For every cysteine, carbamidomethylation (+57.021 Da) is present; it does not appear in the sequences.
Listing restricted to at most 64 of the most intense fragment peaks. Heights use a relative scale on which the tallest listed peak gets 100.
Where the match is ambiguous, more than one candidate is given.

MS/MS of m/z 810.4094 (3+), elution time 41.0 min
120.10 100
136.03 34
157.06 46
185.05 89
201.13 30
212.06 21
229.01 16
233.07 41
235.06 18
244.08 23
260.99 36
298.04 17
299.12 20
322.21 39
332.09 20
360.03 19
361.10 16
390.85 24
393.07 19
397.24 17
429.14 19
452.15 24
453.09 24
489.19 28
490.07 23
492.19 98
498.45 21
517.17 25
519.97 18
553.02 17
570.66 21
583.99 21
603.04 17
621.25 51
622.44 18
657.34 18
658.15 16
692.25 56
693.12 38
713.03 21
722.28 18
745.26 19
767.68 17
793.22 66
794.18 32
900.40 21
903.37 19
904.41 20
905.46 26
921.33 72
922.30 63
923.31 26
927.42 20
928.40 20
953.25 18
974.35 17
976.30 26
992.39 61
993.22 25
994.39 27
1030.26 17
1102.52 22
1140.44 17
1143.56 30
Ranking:
1. AILPYVENFENFAQTAEGIFR 0.99
Modifications: none; Formula: C113H165N27O33; Monoisotopic mass: 2428.2063 Da; Cleavages seen: 12 of 20; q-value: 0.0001; Protein: Exocyst complex component 1 (Sec3, Q9VVG4); Location: 665-685; Organism: Drosophila melanogaster; Observed mass: 2428.206 Da; Stretches of unproven order: A1-I2, P4-V6, E7-N8, F9-N11, G18-I19, F20-R21
Fragment annotation: imm F at 120.10, imm Y at 136.03, a(2)+ at 157.06, b(2)+ at 185.05, b(3)+ at 298.04, y(2)+ at 322.21, y(7)++ at 397.24, y(4)+ at 492.19, y(10)++ at 570.66, y(5)+ at 621.25, y(5)+ 13C at 622.44, b(6)+ at 657.34, y(6)+ at 692.25, y(7)+ at 793.22, y(7)+ 13C at 794.18, b(8)+ at 900.40, y(8)-H2O+ at 903.37, y(8)+ at 921.33, y(9)+ at 992.39, y(9)+ 13C at 993.22

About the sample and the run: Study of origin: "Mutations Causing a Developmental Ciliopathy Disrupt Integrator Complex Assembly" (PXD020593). Species listed for the study: Drosophila melanogaster and Homo sapiens. The sample: strain: S2. Enzymatic digestion was performed using trypsin. Measured on Orbitrap Fusion. Fragments were measured at unit resolution, so match them within 0.5 m/z.